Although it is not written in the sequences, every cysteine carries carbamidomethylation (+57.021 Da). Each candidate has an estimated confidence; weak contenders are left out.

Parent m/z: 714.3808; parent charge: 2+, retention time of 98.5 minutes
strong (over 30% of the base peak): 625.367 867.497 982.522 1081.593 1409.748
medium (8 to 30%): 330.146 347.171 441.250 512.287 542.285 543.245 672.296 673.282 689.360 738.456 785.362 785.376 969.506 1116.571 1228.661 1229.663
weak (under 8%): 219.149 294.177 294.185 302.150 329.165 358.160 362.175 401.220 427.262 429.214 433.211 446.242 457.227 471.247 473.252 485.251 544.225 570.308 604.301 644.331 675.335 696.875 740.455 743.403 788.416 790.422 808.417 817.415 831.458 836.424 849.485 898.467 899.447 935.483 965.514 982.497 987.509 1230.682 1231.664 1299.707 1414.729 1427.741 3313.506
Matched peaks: 294.185 (y2 +FK), 441.250 (y3 +F), 512.287 (y4 +A), 625.367 (y5 +L), 738.456 (y6 +L), 867.497 (y7 +E), 982.522 (y8 +D), 1081.593 (y9 +V), 1228.661 (y10 +F), 1299.707 (y11 +A), 347.171 (b3 +QAF), 446.242 (b4 +V), 987.509 (b9), 849.485 (y7-H2O), 329.165 (b3-H2O), 330.146 (b3-NH3), 429.214 (b4-NH3), 672.296 (b6-H2O), 673.282 (b6-NH3), 785.376 (b7-H2O), 898.467 (b8-H2O), 899.447 (b8-NH3), 969.506 (b9-H2O), 1116.571 (b10-H2O), 358.160 (int(DEL)), 433.211 (int(AFVD)), 457.227 (int(VDEL)), 471.247 (int(DELL)), 1229.663 (y10 isotope)
Putative peptide: QAFVDELLAFFK (99%)
Modifications: none
Molecular formula: C70H102N14O18
Calculated monoisotopic mass: 1426.7497 Da
Mass error: -1.8 ppm
Explained intensity: 62%
Measured neutral mass: 1426.747 Da
Order not shown by the fragments: F11-K12

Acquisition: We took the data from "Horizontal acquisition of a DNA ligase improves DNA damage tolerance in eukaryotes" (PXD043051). Source species: Adineta vaga. Recorded for this sample: material: whole animal soluble protein extract. For digestion, trypsin was used. The instrument was timsTOF Pro.